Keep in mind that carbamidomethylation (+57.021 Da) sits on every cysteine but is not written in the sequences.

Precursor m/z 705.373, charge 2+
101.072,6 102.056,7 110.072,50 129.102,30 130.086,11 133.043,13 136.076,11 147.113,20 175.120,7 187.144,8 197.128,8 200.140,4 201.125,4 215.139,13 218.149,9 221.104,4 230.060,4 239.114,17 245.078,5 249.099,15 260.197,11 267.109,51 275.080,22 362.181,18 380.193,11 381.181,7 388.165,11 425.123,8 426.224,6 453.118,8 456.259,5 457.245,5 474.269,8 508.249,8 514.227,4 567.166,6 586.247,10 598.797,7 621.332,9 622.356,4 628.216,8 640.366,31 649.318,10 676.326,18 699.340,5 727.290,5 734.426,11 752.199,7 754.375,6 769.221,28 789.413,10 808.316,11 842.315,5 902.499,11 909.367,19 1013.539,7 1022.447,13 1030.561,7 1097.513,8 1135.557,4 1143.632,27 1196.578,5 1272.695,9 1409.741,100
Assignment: HEIQLISDQQAK (confident)
Elemental formula: C60H100N18O21
Monoisotopic mass: 1408.7310 Da
Matched intensity: 59%
Backbone bonds with an ion: 9 of 11
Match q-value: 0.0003
Species: Nematostella vectensis
Order not shown by the fragments: S7-D8
Interpreted peaks:
101.072 immonium Q
102.056 immonium E
110.072 immonium H
129.102 y(1)-H2O
130.086 y(1)-NH3
147.113 y(1)
200.140 y(2)-H2O
201.125 y(2)-NH3
218.149 y(2)
239.114 a(2)
249.099 b(2)-H2O
267.109 b(2)
362.181 b(3)-H2O
380.193 b(3)
456.259 y(4)-H2O
457.245 y(4)-NH3
474.269 y(4)
508.249 b(4)
621.332 b(5)
676.326 y(6)
734.426 b(6)
789.413 y(7)
902.499 y(8)
1013.539 y(9)-NH3
1030.561 y(9)
1143.632 y(10)
1272.695 y(11)
1409.741 prec

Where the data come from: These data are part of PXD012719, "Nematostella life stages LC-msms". Sample organism: Nematostella vectensis. Proteins were digested with trypsin. Data were collected on Q Exactive. Note that fragments of known charge are reported as if singly charged.